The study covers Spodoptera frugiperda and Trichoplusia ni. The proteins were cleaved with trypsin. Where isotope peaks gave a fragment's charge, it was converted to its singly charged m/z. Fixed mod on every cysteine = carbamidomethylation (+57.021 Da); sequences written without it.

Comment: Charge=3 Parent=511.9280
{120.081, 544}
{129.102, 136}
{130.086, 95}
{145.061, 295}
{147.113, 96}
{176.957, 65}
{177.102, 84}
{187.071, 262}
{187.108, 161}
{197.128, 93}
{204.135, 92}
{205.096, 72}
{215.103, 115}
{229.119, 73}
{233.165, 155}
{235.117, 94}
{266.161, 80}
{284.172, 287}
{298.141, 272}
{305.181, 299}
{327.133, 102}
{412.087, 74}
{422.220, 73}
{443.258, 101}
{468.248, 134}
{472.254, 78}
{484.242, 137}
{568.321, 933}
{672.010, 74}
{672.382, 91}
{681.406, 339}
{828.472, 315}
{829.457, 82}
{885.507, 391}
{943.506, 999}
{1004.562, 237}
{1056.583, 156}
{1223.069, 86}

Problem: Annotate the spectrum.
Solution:
- immonium F, 120.081
- y1-H2O, 129.102
- y1-NH3, 130.086
- b2, 145.061
- y1, 147.113
- internal-GF-CO, 177.102
- internal-GE, 187.071
- internal-GF, 205.096
- internal-ID, 229.119
- y2-H2O, 266.161
- y2, 284.172
- y8²⁺, 472.254
- y5, 568.321
- y6, 681.406
- y7, 828.472
- y8, 943.506
- y9, 1056.583

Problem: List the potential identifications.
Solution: SGEGFIDFLGQVHK
Match confidence: 99%

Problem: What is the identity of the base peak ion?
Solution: The ion y8 gives the peak at m/z 943.506; it corresponds to the last 8 residues (DFLGQVHK), charge 1+.

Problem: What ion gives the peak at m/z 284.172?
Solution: m/z 284.172 represents y2, namely the last 2 residues (HK), charge 1+.

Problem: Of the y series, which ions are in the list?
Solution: y1, y2, y5, y6, y7, y8 and y9.